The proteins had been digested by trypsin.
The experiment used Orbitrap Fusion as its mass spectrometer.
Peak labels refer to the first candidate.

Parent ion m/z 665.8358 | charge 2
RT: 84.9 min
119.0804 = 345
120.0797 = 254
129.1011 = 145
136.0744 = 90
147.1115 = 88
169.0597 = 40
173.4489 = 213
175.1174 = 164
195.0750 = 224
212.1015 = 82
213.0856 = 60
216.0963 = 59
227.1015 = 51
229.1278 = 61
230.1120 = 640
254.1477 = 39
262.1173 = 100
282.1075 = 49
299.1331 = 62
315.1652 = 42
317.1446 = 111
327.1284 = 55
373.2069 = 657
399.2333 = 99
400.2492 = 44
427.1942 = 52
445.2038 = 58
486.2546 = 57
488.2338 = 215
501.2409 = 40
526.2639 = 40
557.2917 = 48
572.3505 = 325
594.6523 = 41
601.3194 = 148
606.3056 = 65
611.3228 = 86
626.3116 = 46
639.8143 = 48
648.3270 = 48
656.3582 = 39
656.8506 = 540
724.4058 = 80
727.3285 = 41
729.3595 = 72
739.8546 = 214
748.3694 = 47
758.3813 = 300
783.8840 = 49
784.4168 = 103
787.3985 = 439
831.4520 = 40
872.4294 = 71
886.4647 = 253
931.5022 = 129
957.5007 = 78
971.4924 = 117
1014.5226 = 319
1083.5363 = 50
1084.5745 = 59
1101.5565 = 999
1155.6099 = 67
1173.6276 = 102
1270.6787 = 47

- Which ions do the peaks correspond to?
  y1: 147.1115
y3: 373.2069
y4: 488.2338
y5: 601.3194
y6: 787.3985
y7: 886.4647
y8: 957.5007
y9: 1014.5226
y10: 1101.5565
b2: 230.1120
b3: 317.1446
b5: 445.2038
y1-H2O: 129.1011
y10-H2O: 1083.5363
y11-H2O++: 606.3056
b2-H2O: 212.1015
b2-NH3: 213.0856
b3-H2O: 299.1331
b5-H2O: 427.1942
b6-H2O: 526.2639
internal-QS: 216.0963
internal-PE: 227.1015
internal-SGAV: 315.1652

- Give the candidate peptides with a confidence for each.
  TQSGAVWLDPEK (99%)
Another precursor seems to contribute: RIEFPDNVIAR/2 at m/z 665.37, with y1 175.1174, b3 399.2333, y5 572.3505, b6 758.3813, b7 872.4294, y8 931.5022, b8 971.4924, b9 1084.5745, b10 1155.6099, y10 1173.6276